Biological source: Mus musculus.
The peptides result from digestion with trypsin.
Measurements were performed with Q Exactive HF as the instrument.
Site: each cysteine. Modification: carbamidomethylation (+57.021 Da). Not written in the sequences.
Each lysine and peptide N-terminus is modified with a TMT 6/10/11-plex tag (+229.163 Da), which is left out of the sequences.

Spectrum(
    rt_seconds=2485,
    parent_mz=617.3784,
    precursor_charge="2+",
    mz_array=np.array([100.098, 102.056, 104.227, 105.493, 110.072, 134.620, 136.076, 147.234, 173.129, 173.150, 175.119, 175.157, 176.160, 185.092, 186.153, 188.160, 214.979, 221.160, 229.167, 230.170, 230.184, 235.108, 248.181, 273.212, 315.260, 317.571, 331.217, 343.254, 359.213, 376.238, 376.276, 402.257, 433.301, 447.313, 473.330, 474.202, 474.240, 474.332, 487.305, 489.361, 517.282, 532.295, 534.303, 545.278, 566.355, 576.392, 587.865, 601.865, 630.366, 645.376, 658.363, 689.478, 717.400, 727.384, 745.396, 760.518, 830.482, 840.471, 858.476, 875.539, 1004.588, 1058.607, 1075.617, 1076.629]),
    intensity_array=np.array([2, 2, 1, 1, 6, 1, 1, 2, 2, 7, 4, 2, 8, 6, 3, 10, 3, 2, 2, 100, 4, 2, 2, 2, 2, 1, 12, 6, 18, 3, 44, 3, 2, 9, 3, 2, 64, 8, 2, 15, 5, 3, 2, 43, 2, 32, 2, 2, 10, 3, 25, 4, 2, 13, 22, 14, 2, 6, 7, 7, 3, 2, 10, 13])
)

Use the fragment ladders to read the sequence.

The precursor ion (m/z 617.3784, charge 2+) has a neutral mass of 1232.742 Da.

Reading from the C-terminal end, the y series starts at water plus a proton (19.018):
y1 376.276: +357.258 = K(+229.16)
y2 489.361: +113.085 = L/I
y3 576.392: +87.031 = S
y4 689.478: +113.086 = L/I
y5 760.518: +71.040 = A
y6 875.539: +115.021 = D
What is left from the last y ion to MH+: 358.21 = E with the terminal +229.16

The b series is read from the N-terminus and starts from a proton (1.007):
b1 359.213: +358.206 = E with the terminal +229.16
b2 474.240: +115.027 = D
b3 545.278: +71.038 = A
b4 658.363: +113.085 = L/I
b5 745.396: +87.033 = S
b6 858.476: +113.080 = L/I
MH+ minus water minus the last b ion: 357.26 = K(+229.16)

Result: EDAISIK, 1232.738 Da (calculated). These steps cannot tell L from I.

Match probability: 0.99
Identified fragments: 376.276 is y1; 489.361 is y2; 576.392 is y3; 689.478 is y4; 760.518 is y5; 875.539 is y6; 359.213 is b1; 474.240 is b2; 545.278 is b3; 658.363 is b4; 745.396 is b5; 858.476 is b6; 727.384 is b5-H2O; 840.471 is b6-H2O; 331.217 is a1; 517.282 is a3; 630.366 is a4; 717.400 is a5; 830.482 is a6; 102.056 is immonium E; 230.170 is intact tag